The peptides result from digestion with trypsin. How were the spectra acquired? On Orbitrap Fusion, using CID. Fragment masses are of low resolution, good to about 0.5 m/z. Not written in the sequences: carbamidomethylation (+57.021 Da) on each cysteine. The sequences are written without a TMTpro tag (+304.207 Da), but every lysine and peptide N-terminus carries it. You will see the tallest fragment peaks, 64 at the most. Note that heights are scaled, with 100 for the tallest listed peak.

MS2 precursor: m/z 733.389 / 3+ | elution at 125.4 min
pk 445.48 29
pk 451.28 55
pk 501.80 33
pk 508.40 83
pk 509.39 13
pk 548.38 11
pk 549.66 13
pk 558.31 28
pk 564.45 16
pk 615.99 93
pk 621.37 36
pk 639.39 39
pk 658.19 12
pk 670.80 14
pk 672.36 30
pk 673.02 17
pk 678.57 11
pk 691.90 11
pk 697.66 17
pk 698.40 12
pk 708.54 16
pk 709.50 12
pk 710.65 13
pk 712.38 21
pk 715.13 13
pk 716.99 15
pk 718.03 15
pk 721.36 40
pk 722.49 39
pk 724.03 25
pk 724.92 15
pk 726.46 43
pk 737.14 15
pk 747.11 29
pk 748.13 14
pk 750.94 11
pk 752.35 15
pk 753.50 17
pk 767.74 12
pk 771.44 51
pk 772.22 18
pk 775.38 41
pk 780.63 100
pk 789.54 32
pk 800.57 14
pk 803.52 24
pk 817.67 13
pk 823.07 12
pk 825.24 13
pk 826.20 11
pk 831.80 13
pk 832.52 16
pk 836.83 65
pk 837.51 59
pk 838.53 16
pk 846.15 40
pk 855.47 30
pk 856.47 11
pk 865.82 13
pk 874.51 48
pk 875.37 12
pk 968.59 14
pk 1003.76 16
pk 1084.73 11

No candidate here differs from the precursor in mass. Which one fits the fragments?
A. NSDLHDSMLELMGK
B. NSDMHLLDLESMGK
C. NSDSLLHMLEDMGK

Choose B, NSDMHLLDLESMGK. A count of matched b and y ions gives 10 for A, 19 for B and 12 for C.

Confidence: 0.99
Ions assigned: b11++ at 780.63, b8++ at 615.99, y2 at 508.40, y1 at 451.28, b13++ at 874.51, y4 at 726.46, b12++ at 846.15, y3 at 639.39, b3 at 621.37, b6++ at 501.80, y11++ at 789.54, y5 at 855.47, b9++ at 672.36, b5++ at 445.48, b7++ at 558.31, y10++ at 724.03, b10++ at 737.14, b4 at 752.35, y6 at 968.59, y2 iso1 at 509.39, y5 iso1 at 856.47